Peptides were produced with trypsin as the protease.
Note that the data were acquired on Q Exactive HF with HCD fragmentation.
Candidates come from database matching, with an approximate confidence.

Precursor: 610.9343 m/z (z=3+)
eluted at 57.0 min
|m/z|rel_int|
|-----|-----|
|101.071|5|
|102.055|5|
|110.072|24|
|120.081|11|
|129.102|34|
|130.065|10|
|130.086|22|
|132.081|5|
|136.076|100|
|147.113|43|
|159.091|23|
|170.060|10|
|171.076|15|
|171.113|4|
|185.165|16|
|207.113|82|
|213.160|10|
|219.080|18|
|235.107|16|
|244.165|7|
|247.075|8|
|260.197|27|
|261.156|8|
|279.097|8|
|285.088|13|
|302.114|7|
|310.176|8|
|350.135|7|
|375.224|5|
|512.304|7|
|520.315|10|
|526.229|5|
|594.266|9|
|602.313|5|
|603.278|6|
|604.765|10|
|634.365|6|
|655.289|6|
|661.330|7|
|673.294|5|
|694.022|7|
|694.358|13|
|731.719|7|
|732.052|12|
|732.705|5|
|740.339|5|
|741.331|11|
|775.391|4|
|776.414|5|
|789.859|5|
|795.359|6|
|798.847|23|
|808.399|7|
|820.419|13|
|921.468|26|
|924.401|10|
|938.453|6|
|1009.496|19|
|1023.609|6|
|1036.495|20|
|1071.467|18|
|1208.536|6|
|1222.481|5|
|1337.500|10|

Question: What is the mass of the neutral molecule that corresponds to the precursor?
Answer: 1829.781 Da, which is the difference m/z − 1.00728 multiplied by 3.

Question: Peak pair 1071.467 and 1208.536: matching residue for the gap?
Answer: Peak-to-peak difference 137.069; matches histidine (H), residue mass 137.059.

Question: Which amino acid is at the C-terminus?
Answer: K (lysine).

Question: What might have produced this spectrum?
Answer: AYDATTHFETTCDDIK
Conf.: secure, 99%

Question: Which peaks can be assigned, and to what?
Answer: 102.055 [imm E]; 110.072 [imm H]; 120.081 [imm F]; 129.102 [y1-H2O]; 130.086 [y1-NH3]; 136.076 [imm Y]; 147.113 [y1]; 207.113 [a2]; 235.107 [b2]; 260.197 [y2]; 279.097 [int(YD)]; 350.135 [b3]; 375.224 [y3]; 604.765 [y10++]; 655.289 [y11++]; 741.331 [y13++]; 795.359 [y7]; 798.847 [y14++]; 924.401 [y8]; 1071.467 [y9]; 1208.536 [y10]
Likely interfering peptide: WDTGENPIYK [z=2] - 302.114 [b2]; 310.176 [y2]; 520.315 [y4]; 820.419 [y7]; 921.468 [y8]; 1036.495 [y9]